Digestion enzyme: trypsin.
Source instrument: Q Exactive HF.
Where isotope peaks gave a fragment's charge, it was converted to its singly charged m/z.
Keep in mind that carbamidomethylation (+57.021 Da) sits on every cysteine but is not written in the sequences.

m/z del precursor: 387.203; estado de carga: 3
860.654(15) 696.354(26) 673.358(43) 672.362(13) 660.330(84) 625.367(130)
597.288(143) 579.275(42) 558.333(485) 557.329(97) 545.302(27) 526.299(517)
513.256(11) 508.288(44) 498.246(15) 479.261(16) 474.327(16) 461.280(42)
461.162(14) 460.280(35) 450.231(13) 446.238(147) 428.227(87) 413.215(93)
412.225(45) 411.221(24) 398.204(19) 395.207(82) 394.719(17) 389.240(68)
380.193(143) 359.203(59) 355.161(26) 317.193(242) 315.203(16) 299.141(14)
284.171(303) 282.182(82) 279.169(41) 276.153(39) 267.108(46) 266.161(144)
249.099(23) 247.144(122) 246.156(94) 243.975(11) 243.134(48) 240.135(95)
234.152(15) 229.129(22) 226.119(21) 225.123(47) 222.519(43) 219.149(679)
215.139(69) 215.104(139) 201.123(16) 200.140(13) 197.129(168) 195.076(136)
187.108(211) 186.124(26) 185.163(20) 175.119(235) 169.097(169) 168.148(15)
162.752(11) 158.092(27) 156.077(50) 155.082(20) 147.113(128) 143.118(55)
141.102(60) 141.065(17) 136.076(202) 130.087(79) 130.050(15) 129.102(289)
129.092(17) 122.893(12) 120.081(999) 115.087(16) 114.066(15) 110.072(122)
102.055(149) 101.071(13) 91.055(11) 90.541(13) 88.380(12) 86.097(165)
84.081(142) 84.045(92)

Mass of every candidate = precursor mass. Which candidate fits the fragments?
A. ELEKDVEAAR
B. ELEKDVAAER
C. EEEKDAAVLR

Candidate A, ELEKDVEAAR. b and y ions with a match: 8 for A, 6 for B and 1 for C.

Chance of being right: 99%
Fragment ions: 175.119 y1 | 246.156 y2 | 317.193 y3 | 446.238 y4 | 545.302 y5 | 660.330 y6 | 394.719 y7^2 | 243.134 b2 | 158.092 y1-NH3 | 229.129 y2-NH3 | 428.227 y4-H2O | 450.231 y8-H2O^2 | 225.123 b2-H2O | 597.288 b5-H2O | 696.354 b6-H2O | 102.055 a1 | 215.139 a2 | 84.045 immonium E-H2O | 84.081 immonium K-NH3 | 86.097 immonium L/I